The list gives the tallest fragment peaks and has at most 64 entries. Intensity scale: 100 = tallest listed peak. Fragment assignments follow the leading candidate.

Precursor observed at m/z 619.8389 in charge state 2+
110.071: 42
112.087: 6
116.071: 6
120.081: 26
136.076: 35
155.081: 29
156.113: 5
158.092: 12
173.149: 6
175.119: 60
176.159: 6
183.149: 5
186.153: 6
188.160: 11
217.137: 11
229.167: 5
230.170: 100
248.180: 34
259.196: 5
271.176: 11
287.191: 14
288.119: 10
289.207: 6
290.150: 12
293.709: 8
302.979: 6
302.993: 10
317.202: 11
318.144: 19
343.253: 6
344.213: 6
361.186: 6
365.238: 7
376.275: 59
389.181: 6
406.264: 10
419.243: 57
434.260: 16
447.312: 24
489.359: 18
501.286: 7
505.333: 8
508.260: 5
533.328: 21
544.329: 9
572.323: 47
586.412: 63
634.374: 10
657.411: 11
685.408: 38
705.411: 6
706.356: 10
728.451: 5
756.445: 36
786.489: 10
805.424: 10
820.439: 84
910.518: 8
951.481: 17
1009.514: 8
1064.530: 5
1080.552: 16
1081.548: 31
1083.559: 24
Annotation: y1 +R 175.119, y3 +MI 419.243, y6 +TAD 706.356, y7 +V 805.424, b1 +(tmt)-G 287.191, b2 +F 434.260, b3 +V 533.328, b4 +T 634.374, b5 +A 705.411, b6 +D 820.439, b7 +M 951.481, y1-NH3 158.092, y2-NH3 271.176, a1 259.196, a2 406.264, a3 505.333, int(TAD) 288.119, Imm-R-NH3 112.087, Imm-F 120.081, whole tag 230.170
Leading candidate: (tmt)-GFVTADMIR 0.99
Molecular formula: C52[13C]4H92N13[15N]O15S; Calculated monoisotopic mass: 1237.6692 Da; Precursor mass error: -4.8 ppm; Explained intensity: 40%; Bonds covered: 8 of 8; Organism: Equus caballus; Precursor neutral mass: 1237.663 Da
Another precursor seems to contribute: (tmt)-SPSALAPGYAEPLK(tmt) (3+), giving y1 376.275, y2 489.359, b3 501.286, b4 572.323, y3 586.412, b5 685.408, b6 756.445, y5 786.489, b8 910.518

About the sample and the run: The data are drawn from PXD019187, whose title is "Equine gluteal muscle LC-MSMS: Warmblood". organism=Equus caballus. Recorded for this sample: strain: Warmblood; material: gluteus medius muscle; mixed groups: myofibrillar myopathy and control horses in one TMT10 set; extract: RIPA buffer protein extract, tryptic peptides. Digestion: trypsin. For these measurements the instrument was Q Exactive HF.